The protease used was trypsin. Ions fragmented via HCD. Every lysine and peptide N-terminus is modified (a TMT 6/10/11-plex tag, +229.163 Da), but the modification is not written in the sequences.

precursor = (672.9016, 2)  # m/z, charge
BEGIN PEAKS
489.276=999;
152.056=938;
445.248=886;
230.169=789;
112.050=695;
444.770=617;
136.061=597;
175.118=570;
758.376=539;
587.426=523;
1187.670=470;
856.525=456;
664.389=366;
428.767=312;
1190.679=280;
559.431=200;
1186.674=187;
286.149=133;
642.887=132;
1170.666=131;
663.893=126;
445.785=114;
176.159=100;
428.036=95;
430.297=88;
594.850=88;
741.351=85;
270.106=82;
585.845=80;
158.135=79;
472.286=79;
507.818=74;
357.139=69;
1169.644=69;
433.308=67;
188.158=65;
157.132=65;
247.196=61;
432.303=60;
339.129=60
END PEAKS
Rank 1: KPGDSVQR
Probability correct: 90%
Modified residues: only the fixed ones; Calculated mass: 1343.7927 Da; Precursor error: -3.0 ppm; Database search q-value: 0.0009; Precursor neutral mass: 1343.789 Da
Peak annotations: 175.12 (y1), 230.17 (whole tag), 270.11 (int(PGD)), 286.15 (y2-NH3), 357.14 (int(PGDS)), 428.77 (b4++), 472.29 (b5++), 489.28 (y4), 559.43 (a1), 585.85 (b7++), 587.43 (b1), 663.89 (precursor-H2O++), 664.39 (precursor-NH3++), 741.35 (y7-NH3), 758.38 (y7), 856.53 (b4)